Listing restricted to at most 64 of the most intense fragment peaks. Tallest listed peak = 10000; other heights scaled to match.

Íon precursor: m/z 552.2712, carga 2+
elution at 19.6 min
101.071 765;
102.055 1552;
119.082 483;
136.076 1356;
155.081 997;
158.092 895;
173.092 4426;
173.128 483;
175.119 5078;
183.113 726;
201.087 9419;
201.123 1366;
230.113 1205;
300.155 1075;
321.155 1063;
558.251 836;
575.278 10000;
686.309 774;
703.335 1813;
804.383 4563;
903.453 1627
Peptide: AEVTQPTSDR
Confidence in the match: firm, 99%
Alternative assignments: -
Formula: C44H74N14O19; Theoretical neutral mass: 1102.5255 Da; Mass error: +2.2 ppm; Explained intensity: 92%; Cleavages seen: 5 of 9; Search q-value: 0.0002; Protein match: DUF2854 domain-containing protein (Synpcc7942_1497, Q31N42); Protein positions: 162-171; Protein's organism: Synechococcus elongatus; Stretches of unproven order: A1-E2, P6-D9
Ions assigned:
101.071 765 immonium Q;
102.055 1552 immonium E;
119.082 483 ?;
136.076 1356 ?;
155.081 997 ?;
158.092 895 y1-17;
173.092 4426 a2;
173.128 483 internal-VT-28;
175.119 5078 y1;
183.113 726 internal-VT-18;
201.087 9419 b2;
201.123 1366 internal-VT;
230.113 1205 internal-TQ;
300.155 1075 b3;
321.155 1063 ?;
558.251 836 y5-17;
575.278 10000 y5;
686.309 774 y6-17;
703.335 1813 y6;
804.383 4563 y7;
903.453 1627 y8

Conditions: Sample species: Synechococcus elongatus PCC 7942 = FACHB-805. Conditions of this sample: strain: PCC 7942; material: isolated thylakoid membranes; genotype: wild type; medium: BG11; treatment: growth light (40 µmol photons m-2 s-1); time: 14 days. Cleavage enzyme: trypsin. The peptides were measured on Q Exactive.